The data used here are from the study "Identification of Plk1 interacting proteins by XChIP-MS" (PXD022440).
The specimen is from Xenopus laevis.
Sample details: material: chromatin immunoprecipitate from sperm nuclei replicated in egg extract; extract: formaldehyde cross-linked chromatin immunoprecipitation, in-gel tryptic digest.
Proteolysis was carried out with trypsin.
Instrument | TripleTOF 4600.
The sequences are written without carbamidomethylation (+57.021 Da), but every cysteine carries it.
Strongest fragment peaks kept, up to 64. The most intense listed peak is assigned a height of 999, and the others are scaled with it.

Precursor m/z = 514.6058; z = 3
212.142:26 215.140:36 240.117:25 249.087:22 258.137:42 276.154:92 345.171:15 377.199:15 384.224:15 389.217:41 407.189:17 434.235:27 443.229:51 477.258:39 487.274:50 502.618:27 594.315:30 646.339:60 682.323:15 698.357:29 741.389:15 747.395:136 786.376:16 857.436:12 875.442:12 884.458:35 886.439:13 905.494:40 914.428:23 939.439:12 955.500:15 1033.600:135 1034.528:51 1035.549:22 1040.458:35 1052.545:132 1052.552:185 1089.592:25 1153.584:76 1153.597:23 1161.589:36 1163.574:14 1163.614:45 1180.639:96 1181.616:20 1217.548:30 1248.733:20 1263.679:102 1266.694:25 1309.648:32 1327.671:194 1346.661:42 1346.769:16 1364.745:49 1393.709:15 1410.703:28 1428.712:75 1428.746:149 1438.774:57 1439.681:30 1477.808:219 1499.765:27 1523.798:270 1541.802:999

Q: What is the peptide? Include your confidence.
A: LTM(+15.99)KPAHTEGAIEK
Probability: 99%
Other candidates: none

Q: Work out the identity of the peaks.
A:
215.140  b2
276.154  y2
389.217  b7-18^2+
443.229  y12^3+
646.339  y6
698.357  b13^2+
747.395  y7
884.458  y8
955.500  y9
1034.528  y10-18
1052.545  y10
1153.584  b11
1163.614  y11-17
1180.639  y11
1263.679  y12-64
1309.648  y12-18
1327.671  y12
1410.703  y13-18
1428.712  y13
1541.802  prec